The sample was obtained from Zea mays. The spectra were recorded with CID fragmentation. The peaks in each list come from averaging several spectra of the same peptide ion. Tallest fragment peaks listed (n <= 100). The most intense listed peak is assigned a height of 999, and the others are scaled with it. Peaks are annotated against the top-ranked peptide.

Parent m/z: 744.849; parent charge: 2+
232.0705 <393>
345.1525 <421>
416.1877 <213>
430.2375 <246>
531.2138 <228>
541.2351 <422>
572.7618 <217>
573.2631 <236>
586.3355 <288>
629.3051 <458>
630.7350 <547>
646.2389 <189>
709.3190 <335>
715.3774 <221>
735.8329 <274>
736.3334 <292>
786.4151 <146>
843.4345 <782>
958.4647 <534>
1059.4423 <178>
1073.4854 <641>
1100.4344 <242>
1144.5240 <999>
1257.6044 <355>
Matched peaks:
430.2375	y(3)
586.3355	y(4)
715.3774	y(5)
786.4151	y(6)
843.4345	y(7)
958.4647	y(8)
1073.4854	y(9)
1144.5240	y(10)
572.7618	y(10)²⁺
1257.6044	y(11)
629.3051	y(11)²⁺
709.3190	y(12)²⁺
232.0705	b(2)
345.1525	b(3)
416.1877	b(4)
531.2138	b(5)
646.2389	b(6)
1059.4423	b(10)
735.8329	p-H2O²⁺
736.3334	p-NH3²⁺
573.2631	y(10)²⁺ isotope
Best hit: AC[Carbamidomethyl]IADDGAERPWK [0.99]
Molecular formula: C63H97N19O21S; Explained intensity: 86%; Bonds covered: 10 of 12